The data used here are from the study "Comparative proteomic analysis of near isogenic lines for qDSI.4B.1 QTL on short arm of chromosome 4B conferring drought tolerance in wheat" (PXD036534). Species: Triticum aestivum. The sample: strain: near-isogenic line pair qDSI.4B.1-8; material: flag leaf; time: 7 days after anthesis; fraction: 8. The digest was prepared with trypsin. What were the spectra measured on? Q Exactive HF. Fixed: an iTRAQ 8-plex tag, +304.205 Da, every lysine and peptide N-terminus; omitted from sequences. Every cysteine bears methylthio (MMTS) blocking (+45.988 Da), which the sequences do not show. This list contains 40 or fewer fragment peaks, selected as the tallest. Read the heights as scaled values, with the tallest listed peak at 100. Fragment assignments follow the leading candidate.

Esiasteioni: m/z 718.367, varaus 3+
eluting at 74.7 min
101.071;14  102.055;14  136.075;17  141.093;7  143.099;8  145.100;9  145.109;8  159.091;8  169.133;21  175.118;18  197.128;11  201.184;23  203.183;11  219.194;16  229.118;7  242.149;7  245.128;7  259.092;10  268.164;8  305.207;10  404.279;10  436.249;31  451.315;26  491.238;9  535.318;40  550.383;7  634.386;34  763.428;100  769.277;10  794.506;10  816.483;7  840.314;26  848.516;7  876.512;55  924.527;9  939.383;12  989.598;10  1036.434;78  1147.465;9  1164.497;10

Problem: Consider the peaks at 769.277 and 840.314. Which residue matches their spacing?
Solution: The match is alanine (A): gap 71.037, residue mass 71.037.

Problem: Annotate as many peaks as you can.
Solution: 101.071 -> immonium Q; 102.055 -> immonium E; 169.133 -> int. PV-CO; 175.118 -> y1; 197.128 -> int. PV; 229.118 -> int. VE; 242.149 -> int. IQ; 268.164 -> int. PVA; 436.249 -> b1; 491.238 -> y4; 535.318 -> b2; 634.386 -> b3; 763.428 -> b4; 769.277 -> y6; 840.314 -> y7; 848.516 -> a5; 876.512 -> b5; 939.383 -> y8; 989.598 -> b6; 1036.434 -> y9; 1147.465 -> y10-NH3; 1164.497 -> y10

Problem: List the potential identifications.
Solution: MVVELIQPVACEQGMR
Confidence in the match: 99%